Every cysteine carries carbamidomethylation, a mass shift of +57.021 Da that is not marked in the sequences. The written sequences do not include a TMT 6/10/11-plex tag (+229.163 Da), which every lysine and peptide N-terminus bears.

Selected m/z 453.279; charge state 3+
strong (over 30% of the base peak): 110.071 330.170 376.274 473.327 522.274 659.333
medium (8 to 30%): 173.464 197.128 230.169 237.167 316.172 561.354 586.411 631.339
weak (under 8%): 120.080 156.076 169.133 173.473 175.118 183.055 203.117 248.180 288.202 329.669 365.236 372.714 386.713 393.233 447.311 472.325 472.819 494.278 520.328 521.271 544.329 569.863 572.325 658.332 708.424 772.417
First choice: YEHILPK (prob. 99%)
Molecular formula: C59[13C]8H106N12[15N]2O15
Calculated monoisotopic mass: 1356.8171 Da
Intensity explained: 78%
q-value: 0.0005
Protein: Phosphatidylinositol 3-kinase VPS34 (CTHT_0013240, G0S1D8)
Species: Chaetomium thermophilum
Annotated peaks:
y1+ +K	376.274
y2+ +P	473.327
y2++	237.167
y3+ +L	586.411
b1+ +Y	393.233
b2+ +E	522.274
b3+ +H	659.333
b3++	330.170
b4+ +I	772.417
b4++	386.713
a1+	365.236
a2+	494.278
a3+	631.339
H immonium	110.071
intact tag	230.169

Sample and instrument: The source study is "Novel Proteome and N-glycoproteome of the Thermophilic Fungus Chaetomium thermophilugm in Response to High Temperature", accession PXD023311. The biological material was derived from Thermochaetoides thermophila. Sample details: strain: CGMCC 3.17990; material: mycelium; medium: CCM medium; time: 3 days growth; temperature: 30, 50 and 55 °C mixed in one TMT set; fraction: 11. Proteins were proteolysed with trypsin. Peptides were fragmented with HCD and the spectra were recorded on Q Exactive Plus.